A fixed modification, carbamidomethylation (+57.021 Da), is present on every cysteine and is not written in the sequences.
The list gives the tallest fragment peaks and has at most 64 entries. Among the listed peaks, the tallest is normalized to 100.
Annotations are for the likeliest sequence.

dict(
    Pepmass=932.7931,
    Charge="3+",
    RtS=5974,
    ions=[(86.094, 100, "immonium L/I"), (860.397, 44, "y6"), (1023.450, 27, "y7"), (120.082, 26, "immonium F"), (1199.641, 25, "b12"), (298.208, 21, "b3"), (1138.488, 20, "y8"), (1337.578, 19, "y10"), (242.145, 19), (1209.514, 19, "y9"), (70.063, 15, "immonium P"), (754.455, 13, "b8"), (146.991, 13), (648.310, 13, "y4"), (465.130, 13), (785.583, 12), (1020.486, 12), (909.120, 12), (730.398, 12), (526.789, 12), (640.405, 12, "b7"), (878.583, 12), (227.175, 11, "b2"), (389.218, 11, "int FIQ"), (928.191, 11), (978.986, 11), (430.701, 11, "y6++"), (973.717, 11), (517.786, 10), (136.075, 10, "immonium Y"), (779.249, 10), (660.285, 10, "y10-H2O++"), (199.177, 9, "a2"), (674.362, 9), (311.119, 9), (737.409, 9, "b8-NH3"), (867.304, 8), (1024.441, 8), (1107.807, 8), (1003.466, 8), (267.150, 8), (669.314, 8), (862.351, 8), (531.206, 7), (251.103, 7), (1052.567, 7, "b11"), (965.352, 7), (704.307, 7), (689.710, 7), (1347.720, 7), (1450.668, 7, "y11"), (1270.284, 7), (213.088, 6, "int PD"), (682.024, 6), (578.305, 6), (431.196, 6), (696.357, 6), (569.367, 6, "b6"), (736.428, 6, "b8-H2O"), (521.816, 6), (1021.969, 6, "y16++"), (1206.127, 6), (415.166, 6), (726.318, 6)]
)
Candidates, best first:
  ILAIGTANPSNFFIQADYPDYYFR, probability 99%
Theoretical neutral mass: 2795.3595 Da
Precursor mass error: -0.7 ppm
Matched intensity: 58%
Bonds covered: 14 of 23
Protein: Stilbene synthase 4 (STS4, A0A1B2LQU7)
Observed mass: 2795.357 Da
Termini: one end was not made by the enzyme
Residues the ladder does not order: I4-T6, P9-N11, P19-D20, Y21-R24

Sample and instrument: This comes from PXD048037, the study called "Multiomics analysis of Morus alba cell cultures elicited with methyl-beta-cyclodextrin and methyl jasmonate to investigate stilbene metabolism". Organism of origin: Morus alba. Experimental condition: material: suspension culture cells; extract: total protein, phenol extraction, tryptic digest. The protease used was trypsin. Fragmentation was carried out by CID, with 6550 iFunnel Q-TOF LC/MS as the instrument.